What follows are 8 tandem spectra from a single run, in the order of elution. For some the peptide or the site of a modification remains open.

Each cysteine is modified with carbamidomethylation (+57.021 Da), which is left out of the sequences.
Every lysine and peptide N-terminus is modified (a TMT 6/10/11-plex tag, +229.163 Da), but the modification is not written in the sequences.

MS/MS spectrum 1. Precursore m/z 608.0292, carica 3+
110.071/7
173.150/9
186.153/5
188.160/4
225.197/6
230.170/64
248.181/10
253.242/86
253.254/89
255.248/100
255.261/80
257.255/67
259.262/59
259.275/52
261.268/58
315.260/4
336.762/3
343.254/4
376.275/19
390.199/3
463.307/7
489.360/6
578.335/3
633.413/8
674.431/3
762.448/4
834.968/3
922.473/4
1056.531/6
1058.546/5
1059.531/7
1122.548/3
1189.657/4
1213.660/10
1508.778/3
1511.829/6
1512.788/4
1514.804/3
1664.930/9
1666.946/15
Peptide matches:
  LKEACQ(deam)GSLK, very likely, 90%
Elemental formula: C71[13C]12H143N16[15N]3O23S
Explained intensity: 14%
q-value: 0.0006
Interpreted peaks:
230.170 intact tag
315.260 a1
343.254 b1
376.275 y1
489.360 y2
633.413 y4
762.448 y5
922.473 y6
1122.548 y8
1189.657 b6

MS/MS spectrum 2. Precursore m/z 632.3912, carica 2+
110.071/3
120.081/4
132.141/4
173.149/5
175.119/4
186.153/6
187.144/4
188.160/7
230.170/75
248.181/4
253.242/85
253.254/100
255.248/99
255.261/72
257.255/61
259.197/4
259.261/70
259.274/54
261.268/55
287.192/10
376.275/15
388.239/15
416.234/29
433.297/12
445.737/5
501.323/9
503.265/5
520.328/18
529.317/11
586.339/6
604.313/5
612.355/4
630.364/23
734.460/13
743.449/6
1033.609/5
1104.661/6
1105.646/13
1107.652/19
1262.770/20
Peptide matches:
  GEITISGK picked at isotope +1, near certain, 99%
Elemental formula: C50[13C]8H101N11[15N]2O17
Explained intensity: 27%
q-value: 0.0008
Interpreted peaks:
230.170 intact tag
259.197 a1
287.192 b1
376.275 y1
388.239 a2
416.234 b2
433.297 y2
501.323 a3
520.328 y3
529.317 b3
612.355 b4-H2O
630.364 b4
734.460 y5
743.449 b5
1262.770 parent

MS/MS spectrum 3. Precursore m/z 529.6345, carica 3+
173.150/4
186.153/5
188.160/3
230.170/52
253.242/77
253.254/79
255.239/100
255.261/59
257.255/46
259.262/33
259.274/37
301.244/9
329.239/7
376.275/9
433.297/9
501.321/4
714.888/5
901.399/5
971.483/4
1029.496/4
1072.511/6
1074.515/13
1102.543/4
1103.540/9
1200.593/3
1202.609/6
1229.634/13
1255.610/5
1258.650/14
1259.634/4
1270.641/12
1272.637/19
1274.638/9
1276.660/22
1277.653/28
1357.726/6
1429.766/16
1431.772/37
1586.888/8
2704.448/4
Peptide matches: none found

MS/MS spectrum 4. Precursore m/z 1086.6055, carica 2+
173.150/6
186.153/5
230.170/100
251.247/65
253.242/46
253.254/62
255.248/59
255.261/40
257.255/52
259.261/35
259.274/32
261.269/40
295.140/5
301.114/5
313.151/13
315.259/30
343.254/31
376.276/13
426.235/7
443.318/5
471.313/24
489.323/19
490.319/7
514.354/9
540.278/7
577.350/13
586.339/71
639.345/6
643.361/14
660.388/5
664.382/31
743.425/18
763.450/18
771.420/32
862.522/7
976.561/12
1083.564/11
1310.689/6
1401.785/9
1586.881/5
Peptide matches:
  IQN(deam)GQPTNINVVSSNK, near certain, 99%
Elemental formula: C87[13C]8H160N24[15N]2O31
Explained intensity: 51%
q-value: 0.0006
Interpreted peaks:
230.170 intact tag
295.140 internal PTN-H2O
301.114 internal QN(deam)G
313.151 internal PTN
315.259 a1
343.254 b1
376.276 y1
426.235 internal PTNI
443.318 a2
471.313 b2
490.319 y2
540.278 internal PTNIN
577.350 y3
586.339 b3
639.345 internal PTNINV
643.361 b4
664.382 y4
743.425 a5
763.450 y5
771.420 b5
862.522 y6
976.561 y7
1083.564 b8
1310.689 b10
1401.785 y11
1586.881 y13

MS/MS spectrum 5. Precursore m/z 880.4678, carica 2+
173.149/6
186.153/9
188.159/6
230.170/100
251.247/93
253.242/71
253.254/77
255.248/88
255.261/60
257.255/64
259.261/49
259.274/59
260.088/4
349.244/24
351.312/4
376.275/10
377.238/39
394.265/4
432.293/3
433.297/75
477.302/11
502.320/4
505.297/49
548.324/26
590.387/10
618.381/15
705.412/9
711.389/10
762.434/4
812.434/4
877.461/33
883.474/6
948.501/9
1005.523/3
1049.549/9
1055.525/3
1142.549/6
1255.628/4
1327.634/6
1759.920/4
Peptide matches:
  FQLSGDATYN(deam)GK, near certain, 99%
Elemental formula: C73[13C]8H124N16[15N]2O25
Explained intensity: 44%
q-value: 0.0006
Interpreted peaks:
230.170 intact tag
260.088 internal SGD
349.244 a1
376.275 y1
377.238 b1
433.297 y2
477.302 a2
505.297 b2
548.324 y3
590.387 a3
618.381 b3
705.412 b4
711.389 y4
762.434 b5
812.434 y5
877.461 b6
883.474 y6
948.501 b7
1049.549 b8
1055.525 y8
1142.549 y9
1255.628 y10
1327.634 b10
1759.920 parent

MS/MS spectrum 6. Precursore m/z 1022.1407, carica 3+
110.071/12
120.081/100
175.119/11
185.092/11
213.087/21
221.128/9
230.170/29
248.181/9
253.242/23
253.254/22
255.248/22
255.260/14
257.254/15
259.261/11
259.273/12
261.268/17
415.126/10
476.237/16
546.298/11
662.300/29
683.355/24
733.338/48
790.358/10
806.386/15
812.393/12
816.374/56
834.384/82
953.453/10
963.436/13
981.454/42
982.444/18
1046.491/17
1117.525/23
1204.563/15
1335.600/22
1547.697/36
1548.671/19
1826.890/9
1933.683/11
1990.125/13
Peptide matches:
  MN(deam)GEATFISSFTPDMSASFEHSGNLR picked at isotope +1, very likely, 90%
Elemental formula: C129[13C]4H200N33[15N]O45S2
Explained intensity: 73%
Interpreted peaks:
110.071 H immonium
120.081 F immonium
175.119 y1
185.092 internal PD-CO
213.087 internal PD
230.170 intact tag
476.237 b2
546.298 y5
662.300 b4
683.355 y6
733.338 b5
806.386 a6
812.393 y7
816.374 b6-H2O
834.384 b6
953.453 a7
963.436 b7-H2O
981.454 b7
1046.491 y9
1117.525 y10
1204.563 y11
1335.600 y12
1547.697 y14

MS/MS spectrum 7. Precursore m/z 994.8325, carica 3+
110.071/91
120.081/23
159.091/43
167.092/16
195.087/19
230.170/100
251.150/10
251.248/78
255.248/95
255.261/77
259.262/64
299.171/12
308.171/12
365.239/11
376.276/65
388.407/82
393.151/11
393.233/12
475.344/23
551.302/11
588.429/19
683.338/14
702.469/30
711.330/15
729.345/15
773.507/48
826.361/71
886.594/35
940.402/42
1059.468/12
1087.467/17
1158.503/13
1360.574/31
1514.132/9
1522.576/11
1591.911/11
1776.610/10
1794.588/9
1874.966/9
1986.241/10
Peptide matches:
  YGTCN(deam)NFASDWQDGHLLANLVK, near certain, 98%
Elemental formula: C127[13C]8H202N32[15N]2O40S
Explained intensity: 62%
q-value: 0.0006
Interpreted peaks:
110.071 H immonium
120.081 F immonium
159.091 W immonium
167.092 internal GH-CO
195.087 internal GH
230.170 intact tag
251.150 internal HL
299.171 internal LAN
308.171 internal GHL
365.239 a1
376.276 y1
393.233 b1
475.344 y2
551.302 b3
588.429 y3
683.338 a4
702.469 y4
711.330 b4
773.507 y5
826.361 b5
886.594 y6
940.402 b6
1059.468 a7
1087.467 b7
1158.503 b8
1360.574 b10

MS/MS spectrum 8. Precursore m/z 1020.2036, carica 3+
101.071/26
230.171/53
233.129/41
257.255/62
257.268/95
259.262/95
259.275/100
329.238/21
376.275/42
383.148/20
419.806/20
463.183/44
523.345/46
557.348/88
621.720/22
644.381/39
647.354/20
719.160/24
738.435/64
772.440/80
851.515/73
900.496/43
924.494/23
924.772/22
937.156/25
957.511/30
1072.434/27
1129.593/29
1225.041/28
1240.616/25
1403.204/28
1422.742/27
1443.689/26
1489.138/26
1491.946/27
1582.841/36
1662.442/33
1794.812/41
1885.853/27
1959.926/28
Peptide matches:
  VLDSQQGTAEISSSPYSN(deam)ILSQFK, very likely, 90%
Elemental formula: C129[13C]8H218N30[15N]2O46
Explained intensity: 44%
Interpreted peaks:
101.071 Q immonium
230.171 intact tag
329.238 b1
376.275 y1
463.183 internal PYSN(deam)
523.345 y2
557.348 b3
644.381 b4
738.435 y4
772.440 b5
851.515 y5
900.496 b6
957.511 b7
1129.593 b9
1582.841 y12-H2O

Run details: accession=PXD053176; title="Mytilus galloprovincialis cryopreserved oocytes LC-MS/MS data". Sample source (organism): Mytilus galloprovincialis. Conditions of this sample: material: oocytes; multiplexed conditions: seawater control, DMSO 1.5 M, ethylene glycol 1.5 M, each cryoprotectant with flash freezing or monitored slow freezing; fraction: 5. Proteolysis: trypsin. The experiment used LTQ Orbitrap Elite as its mass spectrometer.